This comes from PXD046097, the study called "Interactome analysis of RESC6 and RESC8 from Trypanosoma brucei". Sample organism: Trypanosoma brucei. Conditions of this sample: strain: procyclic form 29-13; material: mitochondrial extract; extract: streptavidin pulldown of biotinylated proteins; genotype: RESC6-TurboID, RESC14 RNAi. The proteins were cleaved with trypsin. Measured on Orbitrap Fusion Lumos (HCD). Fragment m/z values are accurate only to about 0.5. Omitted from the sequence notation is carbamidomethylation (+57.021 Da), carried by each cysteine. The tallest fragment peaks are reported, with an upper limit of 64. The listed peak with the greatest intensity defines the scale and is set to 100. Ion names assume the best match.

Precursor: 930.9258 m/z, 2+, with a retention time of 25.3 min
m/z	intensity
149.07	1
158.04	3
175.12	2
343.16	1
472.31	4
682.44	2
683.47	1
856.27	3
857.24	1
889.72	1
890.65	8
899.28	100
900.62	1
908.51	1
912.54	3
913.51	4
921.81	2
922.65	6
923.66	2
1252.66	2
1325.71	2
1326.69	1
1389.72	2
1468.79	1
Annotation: 175.12 -> y1 +R; 1389.72 -> y12; 472.31 -> b4; 682.44 -> b6 +PL; 908.51 -> b8 +PE; 1252.66 -> b11 +QSE; 1468.79 -> b13 +SE; 158.04 -> y1-NH3; 890.65 -> b8-H2O; 921.81 -> precursor-H2O(2+); 683.47 -> b6+i
Candidate sequences:
1. RGEEPLPEQSESEM[Oxidation]AR - 0.90
Molecular formula: C74H121N23O31S; Monoisotopic mass: 1859.8320 Da; Mass error: +2.7 ppm; Explained intensity: 19%; Backbone bonds with an ion: 6 of 15; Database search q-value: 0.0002; From protein: Uncharacterized protein (Tb08.29H22.400, Q57W10); Protein positions: 51-66; Taxon: Trypanosoma brucei; Observed mass: 1859.837 Da